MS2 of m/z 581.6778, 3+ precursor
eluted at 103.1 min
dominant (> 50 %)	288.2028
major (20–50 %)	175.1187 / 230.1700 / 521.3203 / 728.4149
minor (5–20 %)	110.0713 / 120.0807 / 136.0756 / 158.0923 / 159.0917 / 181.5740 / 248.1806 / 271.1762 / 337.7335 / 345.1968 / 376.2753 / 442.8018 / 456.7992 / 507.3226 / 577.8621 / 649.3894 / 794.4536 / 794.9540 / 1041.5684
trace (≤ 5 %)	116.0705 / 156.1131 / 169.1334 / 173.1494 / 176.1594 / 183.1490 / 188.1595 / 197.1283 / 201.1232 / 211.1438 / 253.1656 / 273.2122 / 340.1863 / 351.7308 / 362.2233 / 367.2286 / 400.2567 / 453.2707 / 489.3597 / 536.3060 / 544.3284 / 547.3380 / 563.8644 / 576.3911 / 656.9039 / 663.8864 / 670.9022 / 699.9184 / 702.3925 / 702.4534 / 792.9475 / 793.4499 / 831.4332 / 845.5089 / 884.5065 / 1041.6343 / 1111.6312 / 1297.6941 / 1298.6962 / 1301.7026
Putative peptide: (tmt)-DK(tmt)PLELWDIR, 99%
Molecular formula: C75[13C]8H133N17[15N]2O21 | Mass error: -1.0 ppm | Bond coverage: 9 of 9 | Taxon: Mus musculus | Order taken from the database: none
Peak identities:
  158.09 y(1)-NH3
  159.09 Imm-W
  175.12 y(1)
  183.15 int. PL-CO
  211.14 int. PL
  230.17 whole tag
  271.18 y(2)-NH3
  288.20 y(2)
  340.19 int. PLE
  345.20 b(1)
  351.73 b(2)++
  400.26 b(3)++
  453.27 int. PLEL
  456.80 b(4)++
  521.32 b(5)++
  577.86 b(6)++
  670.90 b(7)++
  699.92 y(9)++
  702.39 y(5)
  702.45 b(2)
  728.41 b(8)++
  831.43 y(6)
  1041.57 y(8)
  1041.63 b(5)

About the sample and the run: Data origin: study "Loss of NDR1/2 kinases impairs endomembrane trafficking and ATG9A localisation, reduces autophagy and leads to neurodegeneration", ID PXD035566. The material is from Mus musculus. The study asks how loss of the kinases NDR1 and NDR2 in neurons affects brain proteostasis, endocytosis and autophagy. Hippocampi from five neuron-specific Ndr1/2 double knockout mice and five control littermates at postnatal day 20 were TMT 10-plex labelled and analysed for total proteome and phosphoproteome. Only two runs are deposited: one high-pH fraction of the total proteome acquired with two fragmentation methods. Recorded for this sample: strain: C57BL/6J background; material: hippocampus; time: postnatal day 20; extract: total proteome (phospho-enrichment flow-through), high-pH reversed-phase fraction; tmt mix: 5 control and 5 Ndr1/2 double knockout hippocampi; fraction: high-pH fraction 4. Enzyme: trypsin. Mass spectrometer: Orbitrap Eclipse. Fragmentation method: HCD.